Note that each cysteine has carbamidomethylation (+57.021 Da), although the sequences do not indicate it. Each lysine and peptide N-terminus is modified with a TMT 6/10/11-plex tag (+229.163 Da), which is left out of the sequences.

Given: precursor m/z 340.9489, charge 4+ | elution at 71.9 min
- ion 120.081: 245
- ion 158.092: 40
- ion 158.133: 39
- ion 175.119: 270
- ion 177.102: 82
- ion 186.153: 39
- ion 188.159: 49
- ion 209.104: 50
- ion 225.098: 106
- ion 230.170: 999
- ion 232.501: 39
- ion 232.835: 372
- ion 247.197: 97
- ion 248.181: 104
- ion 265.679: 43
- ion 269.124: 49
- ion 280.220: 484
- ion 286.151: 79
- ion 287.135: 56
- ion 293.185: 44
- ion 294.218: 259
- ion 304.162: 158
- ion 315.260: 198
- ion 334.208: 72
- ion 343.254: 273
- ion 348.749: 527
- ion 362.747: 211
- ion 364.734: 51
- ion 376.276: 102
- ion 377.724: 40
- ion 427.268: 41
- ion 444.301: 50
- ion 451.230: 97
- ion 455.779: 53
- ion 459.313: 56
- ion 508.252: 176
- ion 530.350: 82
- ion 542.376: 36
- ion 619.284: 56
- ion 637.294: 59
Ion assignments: 175.12 (y1 +R), 304.16 (y2 +E), 451.23 (y3 +F), 508.25 (y4 +G), 637.29 (y5 +E), 294.22 (b1 2+ +K), 362.75 (b2 2+ +H), 427.27 (b3 2+ +E), 455.78 (b4 2+ +G), 158.09 (y1-NH3), 286.15 (y2-H2O), 287.14 (y2-NH3), 619.28 (y5-H2O), 120.08 (imm(F)), 230.17 (intact tag)
Sequence: KHEGFER (high, 99%)
Modifications: only the fixed ones | Calculated mass: 1359.7665 Da | Explained intensity: 48%

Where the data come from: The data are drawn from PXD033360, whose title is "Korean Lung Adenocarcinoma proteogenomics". The sample was sourced from Homo sapiens. Recorded for this sample: material: lung tissue; clinical group: never-smoker lung adenocarcinoma without EGFR or ALK alteration; extract: tryptic peptides, high-pH reversed-phase fraction, global proteome; fraction: 18. Proteins were cut into peptides with trypsin. The spectra come from Q Exactive, and fragmentation was by HCD.